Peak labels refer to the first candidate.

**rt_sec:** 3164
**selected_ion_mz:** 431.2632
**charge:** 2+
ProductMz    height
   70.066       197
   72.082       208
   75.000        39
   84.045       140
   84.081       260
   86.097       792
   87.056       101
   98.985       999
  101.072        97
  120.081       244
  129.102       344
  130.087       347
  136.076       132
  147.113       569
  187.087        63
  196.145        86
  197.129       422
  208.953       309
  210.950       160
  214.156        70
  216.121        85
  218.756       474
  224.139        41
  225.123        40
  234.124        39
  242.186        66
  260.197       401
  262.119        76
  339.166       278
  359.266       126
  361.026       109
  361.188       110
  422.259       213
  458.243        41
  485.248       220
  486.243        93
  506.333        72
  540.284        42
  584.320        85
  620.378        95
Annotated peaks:
- y1, 147.113
- y2, 260.197
- y3, 359.266
- y4, 506.333
- y5, 620.378
- y1-H2O, 129.102
- y1-NH3, 130.087
- y2-H2O, 242.186
- b2-H2O, 224.139
- b2-NH3, 225.123
- b3-NH3, 339.166
- b4-H2O, 485.248
- b5-H2O, 584.320
- a1, 101.072
- a2, 214.156
- parent-H2O(2+), 422.259
- int. NF-CO, 234.124
- int. NF, 262.119
- int. NFV, 361.188
- Imm-V, 72.082
- Imm-Q-NH3, 84.045
- Imm-K-NH3, 84.081
- Imm-L/I, 86.097
- Imm-N, 87.056
- Imm-F, 120.081
Putative peptide: QLNFVLK, 0.99
Modified residues: none | Molecular formula: C41H68N10O10 | Monoisotopic mass: 860.5120 Da | Share of listed intensity explained: 61% | Bond coverage: 5 of 6 | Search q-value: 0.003 | Protein: Large ribosomal subunit protein uL22m (mRpL22, Q9VXB5) | Protein positions: 124-130 | Measured neutral mass: 860.512 Da | Stretches of unproven order: Q1-L2

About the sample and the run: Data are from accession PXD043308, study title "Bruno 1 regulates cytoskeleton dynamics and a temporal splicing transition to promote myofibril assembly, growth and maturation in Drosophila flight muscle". Sample organism: Drosophila melanogaster. Recorded for this sample: material: flight muscle. The proteins were cleaved with trypsin. Acquired on Q Exactive HF with HCD.